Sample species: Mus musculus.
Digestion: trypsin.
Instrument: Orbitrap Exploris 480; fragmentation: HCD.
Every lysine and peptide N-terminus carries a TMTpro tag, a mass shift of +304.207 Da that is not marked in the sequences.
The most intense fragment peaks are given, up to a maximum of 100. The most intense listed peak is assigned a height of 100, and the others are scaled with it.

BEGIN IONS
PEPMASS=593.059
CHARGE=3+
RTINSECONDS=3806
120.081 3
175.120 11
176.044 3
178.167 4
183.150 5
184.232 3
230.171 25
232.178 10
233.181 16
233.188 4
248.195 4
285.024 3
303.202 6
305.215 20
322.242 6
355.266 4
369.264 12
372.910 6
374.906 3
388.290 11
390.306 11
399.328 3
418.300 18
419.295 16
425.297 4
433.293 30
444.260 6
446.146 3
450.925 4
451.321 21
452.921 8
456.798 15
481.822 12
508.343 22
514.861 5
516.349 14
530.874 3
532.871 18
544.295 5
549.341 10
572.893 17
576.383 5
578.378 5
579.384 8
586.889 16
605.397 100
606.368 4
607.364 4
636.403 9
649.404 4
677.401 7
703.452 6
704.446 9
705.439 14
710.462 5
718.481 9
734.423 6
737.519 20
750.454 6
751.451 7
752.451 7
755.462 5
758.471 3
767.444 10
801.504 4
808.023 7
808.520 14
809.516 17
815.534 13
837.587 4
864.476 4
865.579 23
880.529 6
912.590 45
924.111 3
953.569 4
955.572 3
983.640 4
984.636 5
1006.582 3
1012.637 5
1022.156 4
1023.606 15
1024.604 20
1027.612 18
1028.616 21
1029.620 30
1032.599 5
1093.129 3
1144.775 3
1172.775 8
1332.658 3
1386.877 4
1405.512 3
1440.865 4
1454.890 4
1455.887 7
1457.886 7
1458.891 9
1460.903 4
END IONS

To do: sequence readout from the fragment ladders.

A precursor at m/z 593.059 with charge 3+ means a neutral mass of 1776.155 Da.

Reading the y ions from the C-terminus, with water plus a proton (19.018) as the start:
y1 451.321: +432.303 = K(+304.21)
y2 508.343: +57.022 = G
y3 605.397: +97.054 = P
y4 718.481: +113.084 = L/I
y5 815.534: +97.053 = P
y6 912.590: +97.056 = P
Going from the last y ion to the whole peptide (MH+): 864.57 = perhaps K(+304.21) + Q, after taking off the terminal +304.21 (order unknown)

b ions: N-terminus first, starting mass one proton (1.007):
b1 737.519: +736.512 = K(+304.21) with the terminal +304.21
b2 865.579: +128.060 = Q
b 1172.775: +307.196 = a gap that this step does not resolve
The last b ion falls 586.38 short of MH+ minus water, which corresponds to a gap that this step does not resolve

Match: KQPPLPGK, calculated mass 1776.144 Da. Caveat: nothing in these steps tells L from I.

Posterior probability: 99%
Annotation: [(303.202, "y3^2"), (305.215, "tag ion"), (369.264, "b1^2"), (433.293, "b2^2"), (451.321, "y1"), (456.798, "y6^2"), (481.822, "b3^2"), (508.343, "y2"), (578.378, "b5-NH3^2"), (586.889, "b5^2"), (605.397, "y3"), (718.481, "y4"), (737.519, "b1"), (815.534, "y5"), (837.587, "a2"), (865.579, "b2"), (912.590, "y6"), (1144.775, "a5"), (1172.775, "b5")]